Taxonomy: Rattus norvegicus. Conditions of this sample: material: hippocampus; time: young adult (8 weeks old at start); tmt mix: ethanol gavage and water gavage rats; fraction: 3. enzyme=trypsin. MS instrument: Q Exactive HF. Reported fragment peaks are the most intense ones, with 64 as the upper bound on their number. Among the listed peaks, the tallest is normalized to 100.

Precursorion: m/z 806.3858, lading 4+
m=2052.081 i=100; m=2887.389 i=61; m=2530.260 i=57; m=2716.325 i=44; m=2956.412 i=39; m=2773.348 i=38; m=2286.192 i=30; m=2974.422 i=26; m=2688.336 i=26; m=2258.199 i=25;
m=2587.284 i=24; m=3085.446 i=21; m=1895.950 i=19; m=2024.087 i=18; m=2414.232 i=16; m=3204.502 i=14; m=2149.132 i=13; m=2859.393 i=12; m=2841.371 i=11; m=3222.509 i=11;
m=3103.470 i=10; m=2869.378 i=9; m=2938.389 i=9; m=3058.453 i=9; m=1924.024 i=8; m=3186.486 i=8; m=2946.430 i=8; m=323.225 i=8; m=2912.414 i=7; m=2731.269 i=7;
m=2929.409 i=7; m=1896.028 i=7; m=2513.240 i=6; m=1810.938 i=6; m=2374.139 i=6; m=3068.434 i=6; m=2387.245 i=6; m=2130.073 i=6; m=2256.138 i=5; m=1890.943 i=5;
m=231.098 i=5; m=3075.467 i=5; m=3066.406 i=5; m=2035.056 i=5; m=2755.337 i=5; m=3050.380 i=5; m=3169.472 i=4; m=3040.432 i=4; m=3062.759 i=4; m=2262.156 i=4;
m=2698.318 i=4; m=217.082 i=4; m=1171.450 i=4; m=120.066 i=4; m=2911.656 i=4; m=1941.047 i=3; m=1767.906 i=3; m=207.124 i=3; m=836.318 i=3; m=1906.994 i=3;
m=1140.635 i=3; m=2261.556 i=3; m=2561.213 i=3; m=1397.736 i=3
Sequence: [+304.2071]-VRPPQEEQEREQLQPHEN[+0.9840]GEGNSET - moderate or [+304.2071]-VRPPQEEQEREQLQPHENGEGN[+0.9840]SET - very weak
Positional isomers that this scan does not fully resolve.
Protein: Integrin subunit alpha V (Itgav, F1LZX9)
Protein positions: 1019-1043
Labelled peaks for the leading candidate:
| m/z | ion |
|---|---|
| 120.066 | y1 |
| 217.082 | internal SE |
| 231.098 | y2-H2O |
| 1140.635 | b7 |
| 1171.450 | y11 |
| 1397.736 | b9 |
| 1810.938 | b12 |
| 1896.028 | a13 |
| 1906.994 | b13-NH3 |
| 1924.024 | b13 |
| 2024.087 | a14 |
| 2035.056 | b14-NH3 |
| 2052.081 | b14 |
| 2149.132 | b15 |
| 2258.199 | a16 |
| 2286.192 | b16 |
| 2513.240 | b18-NH3 |
| 2530.260 | b18 |
| 2587.284 | b19 |
| 2688.336 | a20 |
| 2698.318 | b20-H2O |
| 2716.325 | b20 |
| 2755.337 | b21-H2O |
| 2773.348 | b21 |
| 2859.393 | a22 |
| 2869.378 | b22-H2O |
| 2887.389 | b22 |
| 2946.430 | a23 |
| 2956.412 | b23-H2O |
| 2974.422 | b23 |
| 3075.467 | a24 |
| 3085.446 | b24-H2O |
| 3103.470 | b24 |
| 3222.509 | parent |